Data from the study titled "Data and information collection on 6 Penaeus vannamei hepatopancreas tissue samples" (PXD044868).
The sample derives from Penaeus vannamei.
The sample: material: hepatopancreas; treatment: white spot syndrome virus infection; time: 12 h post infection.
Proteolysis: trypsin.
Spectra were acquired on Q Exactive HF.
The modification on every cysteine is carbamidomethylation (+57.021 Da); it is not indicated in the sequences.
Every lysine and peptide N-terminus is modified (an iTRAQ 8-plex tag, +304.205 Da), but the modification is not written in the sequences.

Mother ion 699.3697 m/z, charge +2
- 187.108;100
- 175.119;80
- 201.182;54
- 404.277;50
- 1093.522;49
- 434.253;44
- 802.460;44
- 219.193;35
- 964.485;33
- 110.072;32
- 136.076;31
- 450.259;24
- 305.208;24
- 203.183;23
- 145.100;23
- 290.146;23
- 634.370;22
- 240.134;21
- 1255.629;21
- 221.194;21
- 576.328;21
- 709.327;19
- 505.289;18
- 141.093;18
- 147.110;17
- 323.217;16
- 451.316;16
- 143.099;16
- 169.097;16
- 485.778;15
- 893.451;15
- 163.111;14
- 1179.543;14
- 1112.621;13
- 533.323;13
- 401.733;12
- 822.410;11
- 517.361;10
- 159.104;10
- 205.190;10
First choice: EAALGAGFSDR
Estimated confidence: 0.99
Close rivals: n/a
PTMs: only the fixed ones | Error: -0.4 ppm | Matched intensity: 25% | Neutral mass: 1396.725 Da | Stretches of unproven order: G5-S9
Ion assignments: 175.119 y1, 290.146 y2, 434.253 b1, 505.289 b2, 576.328 b3, 709.327 y7, 822.410 y8, 893.451 y9, 964.485 y10